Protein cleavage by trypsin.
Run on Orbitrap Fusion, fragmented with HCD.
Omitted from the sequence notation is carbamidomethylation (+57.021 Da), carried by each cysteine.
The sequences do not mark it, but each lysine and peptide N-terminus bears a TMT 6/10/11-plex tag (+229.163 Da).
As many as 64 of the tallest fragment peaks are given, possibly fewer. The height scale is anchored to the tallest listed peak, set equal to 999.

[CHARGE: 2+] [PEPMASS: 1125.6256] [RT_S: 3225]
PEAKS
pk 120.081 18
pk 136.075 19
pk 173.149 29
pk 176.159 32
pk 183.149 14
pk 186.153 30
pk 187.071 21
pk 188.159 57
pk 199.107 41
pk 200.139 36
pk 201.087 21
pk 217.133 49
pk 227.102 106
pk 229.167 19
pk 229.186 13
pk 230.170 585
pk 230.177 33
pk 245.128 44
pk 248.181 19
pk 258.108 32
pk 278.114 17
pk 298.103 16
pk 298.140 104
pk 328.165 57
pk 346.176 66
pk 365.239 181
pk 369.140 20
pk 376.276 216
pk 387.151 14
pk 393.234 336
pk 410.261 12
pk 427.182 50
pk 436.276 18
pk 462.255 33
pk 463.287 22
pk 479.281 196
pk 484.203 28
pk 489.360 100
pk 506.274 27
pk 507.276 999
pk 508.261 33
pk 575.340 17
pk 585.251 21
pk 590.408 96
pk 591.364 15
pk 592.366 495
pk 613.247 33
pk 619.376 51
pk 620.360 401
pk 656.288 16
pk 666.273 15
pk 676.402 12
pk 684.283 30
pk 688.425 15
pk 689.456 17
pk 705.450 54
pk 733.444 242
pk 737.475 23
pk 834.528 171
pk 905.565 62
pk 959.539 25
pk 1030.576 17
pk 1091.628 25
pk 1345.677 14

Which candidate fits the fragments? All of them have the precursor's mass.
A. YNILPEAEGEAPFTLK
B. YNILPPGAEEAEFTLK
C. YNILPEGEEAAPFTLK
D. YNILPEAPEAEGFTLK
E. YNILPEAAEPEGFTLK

Best fit: A
b and y ions matched to peaks: 14 for A, 8 for B, 12 for C, 10 for D and 10 for E.

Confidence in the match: 0.99
Annotation: 376.276 y1, 489.360 y2, 590.408 y3, 737.475 y4, 834.528 y5, 905.565 y6, 1091.628 y8, 393.234 b1, 507.276 b2, 620.360 b3, 733.444 b4, 959.539 b6, 1030.576 b7, 1345.677 b10, 365.239 a1, 479.281 a2, 592.366 a3, 705.450 a4, 187.071 EG internal, 199.107 PE-CO internal, 201.087 EA internal, 217.133 PF-CO internal, 227.102 PE internal, 245.128 PF internal, 258.108 AEG internal, 298.140 PEA internal, 328.165 PFT-H2O internal, 346.176 PFT internal, 387.151 EAEG internal, 427.182 PEAE internal, 484.203 PEAEG internal, 613.247 PEAEGE internal, 120.081 imm. F, 136.075 imm. Y, 230.170 intact tag